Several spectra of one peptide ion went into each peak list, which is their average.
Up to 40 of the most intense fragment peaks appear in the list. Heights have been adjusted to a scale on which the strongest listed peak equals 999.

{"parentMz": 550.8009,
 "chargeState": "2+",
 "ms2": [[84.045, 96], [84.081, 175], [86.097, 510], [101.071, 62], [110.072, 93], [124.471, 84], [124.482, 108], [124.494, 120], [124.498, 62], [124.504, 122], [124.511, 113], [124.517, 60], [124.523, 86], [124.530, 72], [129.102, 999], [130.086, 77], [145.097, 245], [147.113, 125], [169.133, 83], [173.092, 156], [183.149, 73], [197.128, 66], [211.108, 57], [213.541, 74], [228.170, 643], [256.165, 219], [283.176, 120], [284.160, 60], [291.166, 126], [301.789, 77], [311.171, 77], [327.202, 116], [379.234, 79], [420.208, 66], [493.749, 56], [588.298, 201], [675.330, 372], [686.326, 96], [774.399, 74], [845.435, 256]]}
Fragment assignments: y1 +K 147.113, y6 675.330, y7 +V 774.399, y8 +A 845.435, b2 +(+57.02)-VV 256.165, b3 +A 327.202, y1-NH3 130.086, a1 129.102, a2 228.170, imm(E-H2O) 84.045, imm(K-NH3) 84.081, imm(Q) 101.071
Ranking: {"(+57.02)-VVAVGDQVEK": "highly likely, 90%"}
PTMs: carbamidomethylation on the N-terminus | Calculated mass: 1099.5873 Da | Organism: Escherichia coli

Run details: The sample was obtained from Escherichia coli. Fragmentation | HCD.